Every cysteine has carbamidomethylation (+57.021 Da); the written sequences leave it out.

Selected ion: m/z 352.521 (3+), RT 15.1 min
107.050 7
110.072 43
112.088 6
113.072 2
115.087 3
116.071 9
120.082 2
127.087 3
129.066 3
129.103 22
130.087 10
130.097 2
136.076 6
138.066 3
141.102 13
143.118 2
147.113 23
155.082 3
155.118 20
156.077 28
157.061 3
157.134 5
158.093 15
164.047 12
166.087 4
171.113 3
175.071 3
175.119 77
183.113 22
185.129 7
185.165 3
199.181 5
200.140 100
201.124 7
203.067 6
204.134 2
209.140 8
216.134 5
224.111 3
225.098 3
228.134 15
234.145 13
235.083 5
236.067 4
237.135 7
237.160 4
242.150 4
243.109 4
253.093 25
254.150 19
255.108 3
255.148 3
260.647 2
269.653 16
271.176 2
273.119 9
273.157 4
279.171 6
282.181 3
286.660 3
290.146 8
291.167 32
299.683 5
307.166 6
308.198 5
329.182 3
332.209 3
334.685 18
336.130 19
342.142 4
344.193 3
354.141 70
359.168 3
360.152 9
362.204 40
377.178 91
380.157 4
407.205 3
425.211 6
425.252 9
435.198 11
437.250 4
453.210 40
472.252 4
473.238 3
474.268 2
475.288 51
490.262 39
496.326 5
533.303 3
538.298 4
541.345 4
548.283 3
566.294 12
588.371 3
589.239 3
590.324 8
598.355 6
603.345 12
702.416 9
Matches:
1. TDHVIISDR (prob. 99%)
Modified residues: none | Formula: C44H74N14O16 | Theoretical neutral mass: 1054.5407 Da | Matched intensity: 40% | Bonds covered: 6 of 8 | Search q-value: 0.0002 | Observed mass: 1054.541 Da
Fragment annotation: 175.119 is y1, 290.146 is y2, 377.178 is y3, 490.262 is y4, 603.345 is y5, 702.416 is y6, 354.141 is b3, 453.210 is b4, 566.294 is b5, 158.093 is y1-NH3, 273.119 is y2-NH3, 359.168 is y3-H2O, 360.152 is y3-NH3, 472.252 is y4-H2O, 473.238 is y4-NH3, 336.130 is b3-H2O, 435.198 is b4-H2O, 548.283 is b5-H2O, 538.298 is a5, 110.072 is H immonium, 112.088 is R-NH3 immonium

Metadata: Protein digestion was performed with trypsin. Instrument: Q Exactive HF (fragmentation by HCD).